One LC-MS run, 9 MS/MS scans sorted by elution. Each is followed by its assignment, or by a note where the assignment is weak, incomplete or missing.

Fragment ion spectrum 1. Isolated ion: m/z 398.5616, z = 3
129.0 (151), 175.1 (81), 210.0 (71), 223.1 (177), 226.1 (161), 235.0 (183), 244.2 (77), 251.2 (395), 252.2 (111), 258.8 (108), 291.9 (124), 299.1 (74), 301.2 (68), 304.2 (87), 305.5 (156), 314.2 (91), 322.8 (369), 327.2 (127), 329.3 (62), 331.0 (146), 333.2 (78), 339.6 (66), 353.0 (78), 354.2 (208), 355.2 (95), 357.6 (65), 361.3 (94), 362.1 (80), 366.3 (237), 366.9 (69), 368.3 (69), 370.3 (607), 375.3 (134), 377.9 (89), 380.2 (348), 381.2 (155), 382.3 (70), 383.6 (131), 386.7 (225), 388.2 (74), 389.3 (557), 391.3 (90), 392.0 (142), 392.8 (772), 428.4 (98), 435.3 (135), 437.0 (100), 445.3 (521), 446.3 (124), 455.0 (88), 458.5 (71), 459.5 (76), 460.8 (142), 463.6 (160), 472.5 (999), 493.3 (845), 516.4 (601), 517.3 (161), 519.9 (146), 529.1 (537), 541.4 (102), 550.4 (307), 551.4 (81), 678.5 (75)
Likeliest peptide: HLAIDKAGNVR
Chance of being right: 0.99
Peak identities: y1 (175.1) | y3 (388.2) | y4 (445.3) | y5 (516.4) | y5++ (258.8) | y6++ (322.8) | y7++ (380.2) | y8++ (437.0) | y8+++ (291.9) | y9++ (472.5) | y10++ (529.1) | b2 (251.2) | b4 (435.3) | b5 (550.4) | b6 (678.5) | b7++ (375.3) | b9++ (460.8) | y3-H2O (370.3) | b3-H2O (304.2) | a2 or y4++ (223.1) | precursor-H2O+++ (392.8) | y4 13C (446.3) | y5 13C (517.3) | b5 13C (551.4)

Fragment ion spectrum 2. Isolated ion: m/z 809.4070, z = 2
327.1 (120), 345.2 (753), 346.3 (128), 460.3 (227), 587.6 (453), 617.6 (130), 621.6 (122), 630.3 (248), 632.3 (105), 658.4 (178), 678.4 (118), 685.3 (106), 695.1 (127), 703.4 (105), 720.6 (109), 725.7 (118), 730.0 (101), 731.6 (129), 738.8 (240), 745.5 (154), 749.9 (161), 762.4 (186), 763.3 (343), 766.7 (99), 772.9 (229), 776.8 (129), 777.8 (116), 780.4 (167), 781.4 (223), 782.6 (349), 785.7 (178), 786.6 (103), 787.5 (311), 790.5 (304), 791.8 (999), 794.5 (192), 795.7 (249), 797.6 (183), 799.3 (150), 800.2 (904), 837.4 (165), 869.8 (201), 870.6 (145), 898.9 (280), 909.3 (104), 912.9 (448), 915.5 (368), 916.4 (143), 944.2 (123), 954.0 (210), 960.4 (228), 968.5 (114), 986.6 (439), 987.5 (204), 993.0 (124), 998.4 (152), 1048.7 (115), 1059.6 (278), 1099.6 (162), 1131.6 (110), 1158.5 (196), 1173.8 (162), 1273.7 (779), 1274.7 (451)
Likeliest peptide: AATDC[+57.0215]IAKEVVDPTK
Chance of being right: 0.99
Peak identities: y3 (345.2) | y4 (460.3) | y6 (658.4) | y7 (787.5) | y8 (915.5) | y9 (986.6) | y10 (1099.6) | y11++ (630.3) | b6 (632.3) | b7 (703.4) | b9 (960.4) | b10 (1059.6) | b11 (1158.5) | b12 (1273.7) | b7-H2O (685.3) | precursor-H2O++ (800.2) | y8 13C (916.4) | y9 13C (987.5) | b12 13C (1274.7)

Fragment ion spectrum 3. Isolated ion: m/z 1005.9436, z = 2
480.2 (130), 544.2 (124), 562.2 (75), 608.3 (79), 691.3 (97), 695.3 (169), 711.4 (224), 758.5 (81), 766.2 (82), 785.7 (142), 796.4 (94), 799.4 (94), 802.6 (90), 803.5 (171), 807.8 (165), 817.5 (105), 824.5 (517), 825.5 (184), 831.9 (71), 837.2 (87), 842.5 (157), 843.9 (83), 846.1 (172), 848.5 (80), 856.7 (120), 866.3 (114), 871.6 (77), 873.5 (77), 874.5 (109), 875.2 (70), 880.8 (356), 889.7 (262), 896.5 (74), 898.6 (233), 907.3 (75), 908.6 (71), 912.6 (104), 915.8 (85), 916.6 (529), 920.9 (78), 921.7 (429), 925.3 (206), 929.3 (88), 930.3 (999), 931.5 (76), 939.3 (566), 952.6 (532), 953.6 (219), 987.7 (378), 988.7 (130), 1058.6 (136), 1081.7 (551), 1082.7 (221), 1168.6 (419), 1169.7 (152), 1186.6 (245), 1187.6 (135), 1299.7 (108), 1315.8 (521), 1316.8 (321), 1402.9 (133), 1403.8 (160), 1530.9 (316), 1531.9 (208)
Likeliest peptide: YVREYLQESFSQC[+57.0215]SVD as its M+1 isotope
Chance of being right: 0.75
Could also be: YVREYLQ[+0.9840]ESFSQC[+57.0215]SVD, probability 0.10
Peak identities under the best match: y4 (480.2) | y5 (608.3) | y6 (695.3) | y7 (842.5) | y9 (1058.6) | y10 (1186.6) | y11 (1299.7) | y14++ (874.5) | b5 (711.4) | b6 (824.5) | b7 (952.6) | b8 (1081.7) | b9 (1168.6) | b10 (1315.8) | b11 (1402.9) | b12 (1530.9) | b13++ (846.1) | b14++ (889.7) | b15++ (939.3) | b6 13C (825.5) | b7 13C (953.6) | b8 13C (1082.7) | b9 13C (1169.7) | y10 13C (1187.6) | b10 13C (1316.8) | b12 13C (1531.9)

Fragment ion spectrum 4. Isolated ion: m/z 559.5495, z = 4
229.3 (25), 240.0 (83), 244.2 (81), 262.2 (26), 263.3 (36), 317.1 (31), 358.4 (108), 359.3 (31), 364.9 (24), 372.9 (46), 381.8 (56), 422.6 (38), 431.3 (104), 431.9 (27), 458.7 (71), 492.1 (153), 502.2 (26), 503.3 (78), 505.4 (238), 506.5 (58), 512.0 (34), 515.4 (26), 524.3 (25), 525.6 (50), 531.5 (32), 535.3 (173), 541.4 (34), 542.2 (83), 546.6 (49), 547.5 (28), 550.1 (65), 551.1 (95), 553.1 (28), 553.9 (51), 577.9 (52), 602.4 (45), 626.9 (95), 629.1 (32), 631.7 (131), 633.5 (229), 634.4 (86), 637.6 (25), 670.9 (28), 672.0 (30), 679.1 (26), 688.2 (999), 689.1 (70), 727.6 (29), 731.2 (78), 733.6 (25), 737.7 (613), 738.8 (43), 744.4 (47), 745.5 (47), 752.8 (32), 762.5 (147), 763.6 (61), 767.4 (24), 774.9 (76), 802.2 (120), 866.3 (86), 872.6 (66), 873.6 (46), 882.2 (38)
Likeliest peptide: ISVDKETVKCSAIVEQFNPK
Chance of being right: 0.99
Peak identities: y2 (244.2) | y3 (358.4) | y4 (505.4) | y5 (633.5) | y6 (762.5) | y7++ (431.3) | b8 (872.6) | b12++ (631.7) | b13++ (688.2) | b14++ (737.7) | b15++ (802.2) | b15+++ (535.3) | b16++ (866.3) | b17+++ (626.9) | y6-H2O (744.4) | b14+++ or b9-H2O++ (492.1) | y3 13C (359.3) | y4 13C (506.5) | y5 13C (634.4) | y6 13C (763.6) | b8 13C (873.6)

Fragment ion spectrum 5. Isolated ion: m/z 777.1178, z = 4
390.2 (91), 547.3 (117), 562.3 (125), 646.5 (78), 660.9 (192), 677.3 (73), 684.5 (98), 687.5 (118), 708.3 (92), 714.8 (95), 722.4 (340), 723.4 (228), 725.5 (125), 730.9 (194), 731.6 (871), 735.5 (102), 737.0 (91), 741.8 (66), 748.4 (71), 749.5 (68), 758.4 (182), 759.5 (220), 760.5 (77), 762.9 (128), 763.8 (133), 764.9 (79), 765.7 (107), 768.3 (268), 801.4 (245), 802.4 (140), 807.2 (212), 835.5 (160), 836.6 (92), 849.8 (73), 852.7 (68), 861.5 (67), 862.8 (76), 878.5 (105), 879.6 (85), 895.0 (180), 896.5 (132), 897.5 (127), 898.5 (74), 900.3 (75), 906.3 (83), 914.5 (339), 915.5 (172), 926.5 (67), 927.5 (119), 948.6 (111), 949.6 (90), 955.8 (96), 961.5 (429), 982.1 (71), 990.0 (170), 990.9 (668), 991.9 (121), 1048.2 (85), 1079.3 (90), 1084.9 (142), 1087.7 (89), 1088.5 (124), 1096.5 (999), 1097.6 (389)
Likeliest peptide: HSTVFDNLPNPEDRKN[+0.9840]YELLC[+57.0215]GDNTR
Chance of being right: 0.45
Could also be: HSTVFDNLPN[+0.9840]PEDRKNYELLC[+57.0215]GDNTR, probability 0.20; HSTVFDNLPNPEDRKNYELLC[+57.0215]GDNTR as its M+1 isotope, probability 0.20
Peak identities under the best match: y3 (390.2) | y5 (562.3) | y6 (722.4) | y7 (835.5) | y8 (948.6) | y16++ (990.9) | y17++ (1048.2) | y18++ (1096.5) | y18+++ (731.6) | y24+++ (961.5) | b6 (687.5) | b7 (801.4) | b8 (914.5) | b17+++ (677.3) | y16-H2O++ (982.1) | b8-H2O (896.5) | b7 13C (802.4) | y7 13C (836.6) | b8 13C (915.5)

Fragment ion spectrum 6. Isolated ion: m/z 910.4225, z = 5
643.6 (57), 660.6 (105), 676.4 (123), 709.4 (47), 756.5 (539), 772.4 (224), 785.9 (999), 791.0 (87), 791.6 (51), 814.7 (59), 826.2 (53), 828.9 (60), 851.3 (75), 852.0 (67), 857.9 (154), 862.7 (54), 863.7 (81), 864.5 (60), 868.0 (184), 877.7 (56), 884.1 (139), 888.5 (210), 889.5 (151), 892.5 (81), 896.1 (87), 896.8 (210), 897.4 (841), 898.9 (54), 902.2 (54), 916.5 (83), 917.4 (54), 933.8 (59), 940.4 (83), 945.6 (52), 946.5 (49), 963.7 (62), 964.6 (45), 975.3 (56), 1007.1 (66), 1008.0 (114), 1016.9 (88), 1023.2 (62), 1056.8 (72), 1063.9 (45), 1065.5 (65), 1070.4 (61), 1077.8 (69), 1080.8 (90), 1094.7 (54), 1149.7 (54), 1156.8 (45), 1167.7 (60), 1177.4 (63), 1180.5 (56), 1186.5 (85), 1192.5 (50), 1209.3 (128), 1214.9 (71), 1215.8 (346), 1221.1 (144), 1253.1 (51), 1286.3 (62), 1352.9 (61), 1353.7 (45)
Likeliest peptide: QQTQHAVEGDC[+57.0215]DIHVLKQDGQFSVLFTKC[+57.0215]DSSPDSAEDVR as its M+1 isotope
Chance of being right: 0.70
Peak identities: y6 (676.4) | y8 (888.5) | y19++ (1080.8) | y23+++ (863.7) | y32+++ (1209.3) | b10 (1094.7) | b16++ (916.5) | y8 13C (889.5)

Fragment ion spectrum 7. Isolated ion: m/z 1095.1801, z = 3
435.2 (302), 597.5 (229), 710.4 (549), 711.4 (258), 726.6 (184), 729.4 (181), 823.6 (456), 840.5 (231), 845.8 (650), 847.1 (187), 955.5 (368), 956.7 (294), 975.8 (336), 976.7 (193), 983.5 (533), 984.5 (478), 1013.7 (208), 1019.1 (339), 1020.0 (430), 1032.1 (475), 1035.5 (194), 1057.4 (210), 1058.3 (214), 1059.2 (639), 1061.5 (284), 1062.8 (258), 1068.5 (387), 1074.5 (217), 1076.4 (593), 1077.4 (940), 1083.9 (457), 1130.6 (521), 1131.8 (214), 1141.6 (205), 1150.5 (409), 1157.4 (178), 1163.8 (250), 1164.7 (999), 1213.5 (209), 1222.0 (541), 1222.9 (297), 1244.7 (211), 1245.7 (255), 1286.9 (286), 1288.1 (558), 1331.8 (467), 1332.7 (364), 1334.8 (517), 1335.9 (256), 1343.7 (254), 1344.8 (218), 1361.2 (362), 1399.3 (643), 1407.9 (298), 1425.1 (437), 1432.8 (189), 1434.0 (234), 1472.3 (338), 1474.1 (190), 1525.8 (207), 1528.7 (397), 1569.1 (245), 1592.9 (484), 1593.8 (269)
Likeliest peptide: ILNKQQDDFGKSVTDC[+57.0215]TSNFC[+57.0215]LFQ[+0.9840]SNSK as its M+1 isotope
Chance of being right: 0.40
Could also be: ILNKQQ[+0.9840]DDFGKSVTDC[+57.0215]TSNFC[+57.0215]LFQSNSK as its M+1 isotope, probability 0.35
Peak identities under the best match: y4 (435.2) | y10 (1245.7) | y12 (1434.0) | y18++ (1062.8) | y20++ (1164.7) | y21++ (1222.0) | y23++ (1343.7) | y24++ (1407.9) | y26++ (1528.7) | y27+++ (1057.4) | b5 (597.5) | b7 (840.5) | b13 (1474.1) | b15++ (845.8) | b19++ (1076.4) | b20++ (1150.5) | b22++ (1286.9) | b24++ (1425.1) | b27++ (1569.1)

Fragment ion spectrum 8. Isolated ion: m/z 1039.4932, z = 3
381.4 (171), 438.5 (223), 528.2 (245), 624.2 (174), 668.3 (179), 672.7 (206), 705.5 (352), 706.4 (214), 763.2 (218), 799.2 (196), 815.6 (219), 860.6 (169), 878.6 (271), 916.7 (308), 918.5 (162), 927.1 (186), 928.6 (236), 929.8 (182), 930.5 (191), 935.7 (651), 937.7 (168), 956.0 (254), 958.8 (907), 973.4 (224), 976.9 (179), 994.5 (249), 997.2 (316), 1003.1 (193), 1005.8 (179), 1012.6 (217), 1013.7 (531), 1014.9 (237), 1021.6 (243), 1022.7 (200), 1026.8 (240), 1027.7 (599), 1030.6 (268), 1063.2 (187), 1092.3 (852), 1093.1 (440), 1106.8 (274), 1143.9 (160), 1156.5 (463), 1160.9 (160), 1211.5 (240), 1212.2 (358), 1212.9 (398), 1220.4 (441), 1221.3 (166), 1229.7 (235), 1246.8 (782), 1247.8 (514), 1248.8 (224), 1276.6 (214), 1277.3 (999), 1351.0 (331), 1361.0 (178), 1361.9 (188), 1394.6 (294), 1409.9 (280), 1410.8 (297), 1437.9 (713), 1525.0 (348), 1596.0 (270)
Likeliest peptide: ELSSFIQKGQELC[+57.0215]ADYSENTFTEYKK as its M+1 isotope
Chance of being right: 0.25
Could also be: ELSSFIQKGQ[+0.9840]ELC[+57.0215]ADYSENTFTEYKK, probability 0.20; ELSSFIQKGQELC[+57.0215]ADYSEN[+0.9840]TFTEYKK, probability 0.10; ELSSFIQ[+0.9840]KGQELC[+57.0215]ADYSENTFTEYKK, probability 0.10
Peak identities under the best match: y3 (438.5) | y6 (815.6) | y7 (916.7) | y8 (1030.6) | y10 (1246.8) | y11 (1409.9) | y11++ (705.5) | y12 (1525.0) | y12++ (763.2) | y13 (1596.0) | y14++ (878.6) | y18++ (1092.3) | y19++ (1156.5) | y20++ (1220.4) | y24+++ (958.8) | b12 (1361.0) | y8-NH3 (1013.7) | y10-NH3 or b11-H2O (1229.7) | y8-NH3 13C (1014.9) | b12 13C (1361.9) | y11 13C (1410.8)

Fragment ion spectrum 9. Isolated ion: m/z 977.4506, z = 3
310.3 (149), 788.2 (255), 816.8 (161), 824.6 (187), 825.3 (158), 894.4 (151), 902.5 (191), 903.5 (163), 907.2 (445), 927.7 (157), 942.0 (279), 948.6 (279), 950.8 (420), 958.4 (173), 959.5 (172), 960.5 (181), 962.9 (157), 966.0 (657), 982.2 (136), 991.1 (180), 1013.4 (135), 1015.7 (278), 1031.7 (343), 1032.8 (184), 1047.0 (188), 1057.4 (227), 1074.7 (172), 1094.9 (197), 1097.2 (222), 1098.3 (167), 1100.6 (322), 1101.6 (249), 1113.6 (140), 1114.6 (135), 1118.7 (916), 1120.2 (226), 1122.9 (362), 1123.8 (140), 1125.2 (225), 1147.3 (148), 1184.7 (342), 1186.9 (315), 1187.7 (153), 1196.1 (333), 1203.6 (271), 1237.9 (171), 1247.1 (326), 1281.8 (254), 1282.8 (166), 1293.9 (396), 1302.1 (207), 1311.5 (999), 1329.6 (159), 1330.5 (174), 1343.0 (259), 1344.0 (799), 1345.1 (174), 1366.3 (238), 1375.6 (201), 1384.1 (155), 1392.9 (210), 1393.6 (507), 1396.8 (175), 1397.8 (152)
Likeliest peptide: ELSSFIQKGQELCADYSENTFTEYK
Chance of being right: 0.99
Peak identities: y2 (310.3) | y7 (902.5) | y8 (1031.7) | y10 (1281.8) | y11 (1396.8) | b17++ (950.8) | b20++ (1122.9) | b21++ (1196.1) | b23++ (1311.5) | b15-H2O++ (816.8) | b22-H2O++ (1237.9) | y15++ or b16++ (907.2) | y9 or b10 (1118.7) | y8 13C (1032.8) | y10 13C (1282.8) | y11 13C (1397.8)

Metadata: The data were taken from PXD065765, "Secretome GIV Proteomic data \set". Species: Grouper iridovirus. Three biological replicates of infected-cell supernatant were analysed; no uninfected control runs are included. Sample details: strain: grouper kidney (GK) cell line; material: culture supernatant (secretome); treatment: Grouper iridovirus infection; dose: MOI 0.1; time: 24 hours post infection; extract: 0.1 µm filtered, 3 kDa concentrated supernatant proteins. For digestion, trypsin was used. For these measurements the instrument was LTQ Orbitrap Velos and fragmentation was done by CID. Low-resolution MS/MS; allow 0.5 m/z on fragment masses.